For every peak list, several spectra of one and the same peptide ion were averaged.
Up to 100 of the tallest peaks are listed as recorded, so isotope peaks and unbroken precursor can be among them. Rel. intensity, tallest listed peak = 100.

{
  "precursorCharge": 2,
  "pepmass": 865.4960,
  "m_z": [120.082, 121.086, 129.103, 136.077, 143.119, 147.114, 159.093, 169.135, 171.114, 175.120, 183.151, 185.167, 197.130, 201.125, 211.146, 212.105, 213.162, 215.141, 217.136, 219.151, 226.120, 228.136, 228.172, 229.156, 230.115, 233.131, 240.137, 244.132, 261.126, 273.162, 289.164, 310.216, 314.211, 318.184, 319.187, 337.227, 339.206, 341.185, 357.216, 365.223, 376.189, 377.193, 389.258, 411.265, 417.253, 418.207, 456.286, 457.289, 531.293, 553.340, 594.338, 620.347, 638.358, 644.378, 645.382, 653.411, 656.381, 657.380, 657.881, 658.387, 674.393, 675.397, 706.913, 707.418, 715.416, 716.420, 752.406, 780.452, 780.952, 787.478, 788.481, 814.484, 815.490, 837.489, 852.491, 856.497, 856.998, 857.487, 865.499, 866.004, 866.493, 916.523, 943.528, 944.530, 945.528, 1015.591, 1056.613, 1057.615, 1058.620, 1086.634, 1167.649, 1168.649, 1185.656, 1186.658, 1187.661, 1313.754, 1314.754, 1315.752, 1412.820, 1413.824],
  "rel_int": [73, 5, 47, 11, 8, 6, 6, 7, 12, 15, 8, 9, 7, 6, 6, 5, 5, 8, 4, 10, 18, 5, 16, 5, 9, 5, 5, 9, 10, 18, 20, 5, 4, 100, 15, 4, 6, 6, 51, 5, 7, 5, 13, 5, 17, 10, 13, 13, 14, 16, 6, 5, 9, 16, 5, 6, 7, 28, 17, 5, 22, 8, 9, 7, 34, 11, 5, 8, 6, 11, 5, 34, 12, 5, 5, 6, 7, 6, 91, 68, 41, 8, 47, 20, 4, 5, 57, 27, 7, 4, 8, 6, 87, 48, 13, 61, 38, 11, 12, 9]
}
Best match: GLFVKELEVALLENR (almost certain, 99%)
Chemical formula: C79H132N20O23 | Calculated monoisotopic mass: 1728.9774 Da | Intensity explained: 79% | Protein: Porphobilinogen deaminase (hemC, P06983) | Residues: 60-74 | Stretches of unproven order: G1-L2
Peak annotations: 120.082: immonium F | 121.086: immonium F 13C | 143.119: a2 | 171.114: b2 | 175.120: y1 | 228.172: int VK | 289.164: y2 | 318.184: b3 | 319.187: b3 13C | 339.206: int VKE-H2O | 357.216: int VKE | 389.258: a4 | 417.253: b4 | 418.207: y3 | 531.293: y4 | 644.378: y5 | 645.382: y5 13C | 656.381: b6-H2O | 657.380: y11^2 | 657.881: y11^2 13C | 658.387: y11^2 13C2 | 674.393: b6 | 675.397: b6 13C | 706.913: y12^2 | 707.418: y12^2 13C | 715.416: y6 | 716.420: y6 13C | 780.452: y13^2 | 780.952: y13^2 13C | 787.478: b7 | 788.481: b7 13C | 814.484: y7 | 815.490: y7 13C | 856.497: p-H2O^2 | 856.998: p-H2O^2 13C | 857.487: p-H2O^2 13C2 | 865.499: p^2 | 866.004: p^2 13C | 866.493: p^2 13C2 | 916.523: b8 | 943.528: y8 | 944.530: y8 13C | 945.528: y8 13C2 | 1015.591: b9 | 1056.613: y9 | 1057.615: y9 13C | 1058.620: a10 | 1086.634: b10 | 1167.649: y10-H2O | 1168.649: y10-H2O 13C | 1185.656: y10 | 1186.658: y10 13C | 1187.661: y10 13C2 | 1313.754: y11 | 1314.754: y11 13C | 1315.752: y11 13C2 | 1412.820: y12 | 1413.824: y12 13C

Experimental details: The sample analysed here came from Escherichia coli. Fragmentation method: HCD.